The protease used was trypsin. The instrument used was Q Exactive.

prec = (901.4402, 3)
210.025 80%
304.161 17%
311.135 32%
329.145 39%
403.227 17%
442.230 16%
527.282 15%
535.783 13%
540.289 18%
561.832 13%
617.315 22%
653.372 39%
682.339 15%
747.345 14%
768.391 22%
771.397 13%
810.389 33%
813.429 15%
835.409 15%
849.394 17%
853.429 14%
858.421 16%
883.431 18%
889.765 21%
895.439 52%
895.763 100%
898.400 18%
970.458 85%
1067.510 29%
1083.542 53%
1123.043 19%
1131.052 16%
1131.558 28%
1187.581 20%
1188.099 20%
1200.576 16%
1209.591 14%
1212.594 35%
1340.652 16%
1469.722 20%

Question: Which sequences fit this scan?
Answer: EAQLQSRKEYEQELSDDLHVER
Estimated confidence: firm

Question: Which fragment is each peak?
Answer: y2 = 304.161; b3-H2O = 311.135; b3 = 329.145; y3 = 403.227; b4 = 442.230; b9²⁺ = 535.783; y4 = 540.289; b10²⁺ = 617.315; y5 = 653.372; y6 = 768.391; b13²⁺ = 810.389; b7 = 813.429; b14-NH3²⁺ = 858.421; y7 = 883.431; parent-H2O³⁺ = 895.439; parent-NH3³⁺ = 895.763; y8 = 970.458; y9 = 1083.542; y18²⁺ = 1131.052; y18²⁺ isotope = 1131.558; y19²⁺ = 1187.581; y10 = 1212.594; y11 = 1340.652

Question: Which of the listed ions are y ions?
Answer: y2, y3, y4, y5, y6, y7, y8, y9, y10, y11, y18 and y19.

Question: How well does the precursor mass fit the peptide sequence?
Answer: +1.6 ppm, based on a calculated m/z of 901.4387.

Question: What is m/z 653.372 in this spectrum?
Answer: Ion: y5. m/z: 653.372. Corresponds to the last 5 residues (LHVER), charge 1+.

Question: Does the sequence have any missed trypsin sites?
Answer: Yes; the enzyme missed 2, after R7 and K8.